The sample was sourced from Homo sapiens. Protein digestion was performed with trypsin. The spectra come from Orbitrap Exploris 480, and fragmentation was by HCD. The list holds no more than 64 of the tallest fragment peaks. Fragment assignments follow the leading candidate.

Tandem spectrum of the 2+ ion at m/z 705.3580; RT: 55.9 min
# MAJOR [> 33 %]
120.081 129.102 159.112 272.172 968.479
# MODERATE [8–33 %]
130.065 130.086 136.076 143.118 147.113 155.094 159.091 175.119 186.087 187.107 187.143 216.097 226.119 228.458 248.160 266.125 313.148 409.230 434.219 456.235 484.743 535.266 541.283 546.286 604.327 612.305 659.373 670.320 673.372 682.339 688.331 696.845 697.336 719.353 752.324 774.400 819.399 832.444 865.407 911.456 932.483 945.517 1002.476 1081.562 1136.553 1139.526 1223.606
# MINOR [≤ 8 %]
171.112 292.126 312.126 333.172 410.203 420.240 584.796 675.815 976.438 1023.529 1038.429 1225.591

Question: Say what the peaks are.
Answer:
- imm F, 120.08
- y(1)-H2O, 129.10
- y(1)-NH3, 130.09
- y(1), 147.11
- a(2), 159.11
- b(2), 187.11
- y(2), 248.16
- int. SGF, 292.13
- b(4)-H2O, 313.15
- y(7) 2+, 410.20
- y(4), 420.24
- y(5), 535.27
- y(11) 2+, 612.31
- y(6), 682.34
- precursor-NH3 2+, 696.85
- y(7), 819.40
- y(8), 932.48
- y(11), 1223.61

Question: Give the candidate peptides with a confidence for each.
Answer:
* SVSGFLHFDTATK, 0.99
Likely co-fragmented peptide: HQATGELDDAKIIDGLTGEK, 3+, precursor 704.36. Ions: b(2) 266.13, y(6) 604.33, y(7) 719.35, y(8) 832.44, y(9) 945.52